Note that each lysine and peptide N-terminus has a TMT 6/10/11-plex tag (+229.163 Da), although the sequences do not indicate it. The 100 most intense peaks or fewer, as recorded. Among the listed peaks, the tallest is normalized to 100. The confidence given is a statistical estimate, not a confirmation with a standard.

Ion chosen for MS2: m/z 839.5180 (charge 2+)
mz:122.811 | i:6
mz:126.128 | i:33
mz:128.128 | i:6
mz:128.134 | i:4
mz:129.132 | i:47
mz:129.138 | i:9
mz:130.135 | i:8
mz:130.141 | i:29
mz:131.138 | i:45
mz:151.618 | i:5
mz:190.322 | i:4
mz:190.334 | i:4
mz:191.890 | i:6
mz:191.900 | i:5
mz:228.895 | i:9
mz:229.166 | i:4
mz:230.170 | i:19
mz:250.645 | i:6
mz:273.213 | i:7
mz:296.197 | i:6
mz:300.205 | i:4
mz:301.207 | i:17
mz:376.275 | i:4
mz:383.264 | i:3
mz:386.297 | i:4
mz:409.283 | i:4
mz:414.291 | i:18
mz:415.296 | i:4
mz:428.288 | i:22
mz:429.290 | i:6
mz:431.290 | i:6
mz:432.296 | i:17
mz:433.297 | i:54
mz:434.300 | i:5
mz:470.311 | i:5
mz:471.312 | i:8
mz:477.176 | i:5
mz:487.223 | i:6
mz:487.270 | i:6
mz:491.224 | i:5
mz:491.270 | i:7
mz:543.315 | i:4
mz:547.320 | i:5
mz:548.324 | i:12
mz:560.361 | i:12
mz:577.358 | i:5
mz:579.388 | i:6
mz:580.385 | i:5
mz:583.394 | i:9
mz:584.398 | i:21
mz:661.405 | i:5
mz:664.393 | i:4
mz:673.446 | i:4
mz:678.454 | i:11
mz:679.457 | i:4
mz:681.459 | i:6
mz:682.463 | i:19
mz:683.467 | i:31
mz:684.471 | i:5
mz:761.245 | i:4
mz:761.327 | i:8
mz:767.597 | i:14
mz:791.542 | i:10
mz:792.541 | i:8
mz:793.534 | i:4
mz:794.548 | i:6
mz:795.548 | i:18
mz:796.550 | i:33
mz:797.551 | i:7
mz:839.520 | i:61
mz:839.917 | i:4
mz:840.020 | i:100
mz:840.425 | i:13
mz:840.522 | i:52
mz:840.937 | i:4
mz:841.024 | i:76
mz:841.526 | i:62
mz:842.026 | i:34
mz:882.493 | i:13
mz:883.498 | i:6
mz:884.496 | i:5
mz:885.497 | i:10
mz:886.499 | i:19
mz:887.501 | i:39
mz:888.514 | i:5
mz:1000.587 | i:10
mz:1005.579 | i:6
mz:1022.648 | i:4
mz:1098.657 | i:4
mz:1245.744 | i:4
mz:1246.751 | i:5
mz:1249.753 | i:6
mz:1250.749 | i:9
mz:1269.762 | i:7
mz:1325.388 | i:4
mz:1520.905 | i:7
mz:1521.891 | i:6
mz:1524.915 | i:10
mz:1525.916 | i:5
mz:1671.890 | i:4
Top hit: ALYSLIDLPSK
Reliability: probable, 90%
PTMs: only the fixed ones; Molecular formula: C73[13C]8H134N14[15N]2O21; Theoretical neutral mass: 1677.0119 Da; Mass error: +5.7 ppm; Explained intensity: 21%; Bonds covered: 7 of 10; Residues the ladder does not order: L5-D7, P9-S10
Ions assigned:
126.128: reporter ion
128.128: reporter ion
128.134: reporter ion
129.132: reporter ion
129.138: reporter ion
130.135: reporter ion
130.141: reporter ion
131.138: reporter ion
230.170: whole tag
273.213: a(1)
301.207: b(1)
376.275: y(1)
386.297: a(2)
414.291: b(2)
415.296: b(2) 13C
560.361: y(3)
577.358: b(3)
664.393: b(4)
673.446: y(4)
1005.579: b(7)

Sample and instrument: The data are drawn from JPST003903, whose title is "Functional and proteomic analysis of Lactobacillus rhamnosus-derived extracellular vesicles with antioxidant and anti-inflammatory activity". organism=Lacticaseibacillus rhamnosus. Recorded for this sample: strain: BS-Pro-8 (KCTC 15876BP); material: bacterial vesicles (extracellular vesicles and cell-derived vesicles, pooled); method: TMT 6-plex, nano-LC C18, Orbitrap Exploris 480; tmt channels: extracellular vesicles and cell-derived vesicles. Digestion of the proteins employed trypsin. These are HCD spectra.